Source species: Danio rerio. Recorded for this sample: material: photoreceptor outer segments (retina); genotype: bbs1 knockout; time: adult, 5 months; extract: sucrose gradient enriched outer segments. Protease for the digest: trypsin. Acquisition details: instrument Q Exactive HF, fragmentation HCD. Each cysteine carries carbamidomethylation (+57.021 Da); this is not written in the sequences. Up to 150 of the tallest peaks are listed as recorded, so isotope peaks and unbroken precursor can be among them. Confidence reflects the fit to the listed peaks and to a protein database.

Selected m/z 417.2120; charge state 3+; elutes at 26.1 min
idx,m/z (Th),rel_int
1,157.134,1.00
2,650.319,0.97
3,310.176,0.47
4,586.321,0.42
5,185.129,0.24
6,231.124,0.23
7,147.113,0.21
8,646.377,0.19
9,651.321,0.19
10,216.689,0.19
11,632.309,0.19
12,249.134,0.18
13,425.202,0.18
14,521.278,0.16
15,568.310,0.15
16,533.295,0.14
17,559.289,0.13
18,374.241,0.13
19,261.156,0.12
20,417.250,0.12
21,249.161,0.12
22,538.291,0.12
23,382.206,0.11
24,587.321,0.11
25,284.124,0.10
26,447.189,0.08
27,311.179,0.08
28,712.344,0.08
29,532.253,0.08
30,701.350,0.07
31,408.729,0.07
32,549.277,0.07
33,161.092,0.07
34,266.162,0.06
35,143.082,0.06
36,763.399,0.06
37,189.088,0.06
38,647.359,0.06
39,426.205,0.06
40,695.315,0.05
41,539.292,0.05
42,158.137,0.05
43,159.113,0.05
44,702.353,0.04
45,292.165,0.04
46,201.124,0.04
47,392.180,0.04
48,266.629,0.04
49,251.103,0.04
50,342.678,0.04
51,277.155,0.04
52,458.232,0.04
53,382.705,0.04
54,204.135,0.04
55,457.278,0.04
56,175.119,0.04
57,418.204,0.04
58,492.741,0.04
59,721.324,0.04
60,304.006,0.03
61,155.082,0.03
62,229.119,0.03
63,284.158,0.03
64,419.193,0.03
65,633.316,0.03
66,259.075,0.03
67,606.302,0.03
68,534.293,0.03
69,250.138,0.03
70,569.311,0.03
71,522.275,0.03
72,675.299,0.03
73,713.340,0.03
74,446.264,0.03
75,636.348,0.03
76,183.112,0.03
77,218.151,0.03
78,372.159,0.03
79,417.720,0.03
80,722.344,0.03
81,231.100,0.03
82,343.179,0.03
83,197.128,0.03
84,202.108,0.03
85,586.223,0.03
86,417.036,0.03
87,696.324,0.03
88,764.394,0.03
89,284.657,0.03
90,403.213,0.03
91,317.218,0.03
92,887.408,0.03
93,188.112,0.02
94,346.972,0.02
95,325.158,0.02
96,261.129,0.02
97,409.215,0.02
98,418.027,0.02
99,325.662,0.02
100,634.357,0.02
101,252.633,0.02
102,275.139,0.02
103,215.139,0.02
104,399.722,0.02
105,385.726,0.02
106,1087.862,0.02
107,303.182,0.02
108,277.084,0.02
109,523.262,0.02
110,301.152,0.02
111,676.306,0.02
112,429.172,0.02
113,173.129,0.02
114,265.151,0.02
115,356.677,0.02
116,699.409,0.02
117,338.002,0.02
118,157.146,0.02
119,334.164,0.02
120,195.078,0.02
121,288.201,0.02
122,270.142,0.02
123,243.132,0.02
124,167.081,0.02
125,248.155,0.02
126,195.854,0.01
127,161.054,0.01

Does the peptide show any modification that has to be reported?
No modification to report.

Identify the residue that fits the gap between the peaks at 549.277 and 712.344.
The gap comes to 163.067. The residue that fits is tyrosine (Y), residue mass 163.063.

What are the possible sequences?
1) KHPGEYIDYK [0.99]

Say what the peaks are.
147.113 -> y1; 202.108 -> b4-NH3(2+); 248.155 -> b2-H2O; 249.134 -> b2-NH3; 250.138 -> b2-NH3 isotope; 261.129 -> y4-NH3(2+); 266.162 -> b2; 266.629 -> b5-NH3(2+); 275.139 -> b5(2+); 284.124 -> PGE internal; 292.165 -> y2-H2O; 310.176 -> y2; 311.179 -> y2 isotope; 356.677 -> b6(2+); 392.180 -> YID internal; 403.213 -> b4-NH3; 425.202 -> y3; 426.205 -> y3 isotope; 447.189 -> PGEY internal; 492.741 -> y8(2+); 532.253 -> b5-NH3; 538.291 -> y4; 539.292 -> y4 isotope; 549.277 -> b5; 675.299 -> PGEYID internal; 676.306 -> PGEYID internal isotope; 695.315 -> b6-NH3; 696.324 -> b6-NH3 isotope; 701.350 -> y5; 702.353 -> y5 isotope; 712.344 -> b6; 887.408 -> y7

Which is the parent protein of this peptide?
Retinoid isomerohydrolase (rpe65a, Q6PBW5), residues 294 to 303.